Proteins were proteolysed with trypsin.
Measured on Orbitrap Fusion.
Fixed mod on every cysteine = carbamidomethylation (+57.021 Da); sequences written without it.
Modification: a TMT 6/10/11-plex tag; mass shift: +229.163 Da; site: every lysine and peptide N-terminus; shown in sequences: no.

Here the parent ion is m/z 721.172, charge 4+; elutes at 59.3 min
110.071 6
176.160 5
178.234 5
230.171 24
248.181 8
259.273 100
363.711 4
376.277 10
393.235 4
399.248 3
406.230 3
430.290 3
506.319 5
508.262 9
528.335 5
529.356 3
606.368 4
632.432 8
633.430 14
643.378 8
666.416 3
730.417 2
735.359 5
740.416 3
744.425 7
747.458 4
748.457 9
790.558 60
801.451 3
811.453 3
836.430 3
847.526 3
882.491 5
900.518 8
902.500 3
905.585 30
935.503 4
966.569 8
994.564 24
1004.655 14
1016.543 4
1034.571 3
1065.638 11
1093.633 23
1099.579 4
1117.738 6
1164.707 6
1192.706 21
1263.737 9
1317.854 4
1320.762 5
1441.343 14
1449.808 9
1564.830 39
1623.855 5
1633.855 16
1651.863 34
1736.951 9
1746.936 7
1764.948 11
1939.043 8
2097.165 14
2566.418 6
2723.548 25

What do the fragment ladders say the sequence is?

Given a precursor m/z of 721.172 and a charge of 4+, the neutral mass equals 2880.659 Da.

From a start of water plus a proton (19.018), the y ions read from the C-terminal end:
y1 376.277: +357.259 = K(+229.16)
y3 790.558: +414.281 = tentatively G + K(+229.16), order unknown
y4 905.585: +115.027 = possibly D
y5 1004.655: +99.070 = V
y6 1117.738: +113.083 = L/I
y8 1317.854: +200.116 = tentatively L/I + S, or T + V, order unknown
The gap from the last y ion to the whole peptide (MH+) is 1563.81, which corresponds to residues not identified by this step

Beginning at a proton (1.007), read the b ions from the N-terminus:
b1 393.235: +392.228 = Y with the terminal +229.16
b2 508.262: +115.027 = D
b4 994.564: +486.302 = tentatively E + K(+229.16), order unknown
b5 1093.633: +99.069 = V
b6 1192.706: +99.073 = V
b7 1263.737: +71.031 = A
b8 1320.762: +57.025 = G
b9 1449.808: +129.046 = E
b10 1564.830: +115.022 = D
b11 1651.863: +87.033 = S
b12 1764.948: +113.085 = L/I

Reading, N- to C-terminus: YD[gap 486.302]VVAGEDSLLV[gap 115.027][gap 414.281]K (unresolved stretches are given as masses). L = Leu or Ile.

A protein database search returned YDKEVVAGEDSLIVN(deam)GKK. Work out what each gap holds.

The gap of 486.302 is K(tmt)E, calculated 486.300.
The gap of 115.027 is N(deam), calculated 115.027.
The gap of 414.281 is GK(tmt), calculated 414.279.
Calculated mass 2880.662 Da; observed 2880.659 Da.

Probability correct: 0.99
Peak labels: 230.171 tag ion, 376.277 y1, 393.235 b1, 508.262 b2, 790.558 y3, 905.585 y4, 966.569 a4, 994.564 b4, 1004.655 y5, 1065.638 a5, 1093.633 b5, 1117.738 y6, 1164.707 a6, 1192.706 b6, 1263.737 b7, 1317.854 y8, 1320.762 b8, 1441.343 prec 2+, 1449.808 b9, 1564.830 b10, 1633.855 b11-H2O, 1651.863 b11, 1736.951 a12, 1746.936 b12-H2O, 1764.948 b12